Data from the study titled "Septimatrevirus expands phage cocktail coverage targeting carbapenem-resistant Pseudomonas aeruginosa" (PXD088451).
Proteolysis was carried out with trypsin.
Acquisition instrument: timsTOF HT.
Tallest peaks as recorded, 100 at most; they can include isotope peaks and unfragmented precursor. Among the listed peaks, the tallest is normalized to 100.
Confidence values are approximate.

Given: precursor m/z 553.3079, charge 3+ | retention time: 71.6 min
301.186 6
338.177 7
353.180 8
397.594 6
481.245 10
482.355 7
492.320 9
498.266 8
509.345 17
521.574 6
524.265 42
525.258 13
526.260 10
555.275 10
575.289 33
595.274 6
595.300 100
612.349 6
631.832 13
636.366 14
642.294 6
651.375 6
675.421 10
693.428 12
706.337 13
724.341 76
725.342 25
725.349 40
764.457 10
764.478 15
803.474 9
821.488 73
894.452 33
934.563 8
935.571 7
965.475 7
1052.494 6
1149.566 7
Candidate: GKPIIPSAGIEAWYR
How sure: 0.99
Alternatives: none in contention
Modifications: none
Formula: C78H120N20O20
Precursor error: +1.9 ppm
Precursor neutral mass: 1656.902 Da
Ions assigned: 338.177 y2+; 492.320 b5-NH3+; 509.345 b5+; 524.265 y3+; 555.275 int. PSAGIE; 575.289 y10++; 595.300 y4+; 631.832 y11++; 675.421 b7-H2O+; 693.428 b7+; 706.337 y5-H2O+; 724.341 y5+; 725.342 y5+ isotope; 725.349 y5+ isotope; 764.457 b8+; 803.474 b9-H2O+; 821.488 b9+; 894.452 y7+; 934.563 b10+; 935.571 b10+ isotope; 965.475 y8+; 1149.566 y10+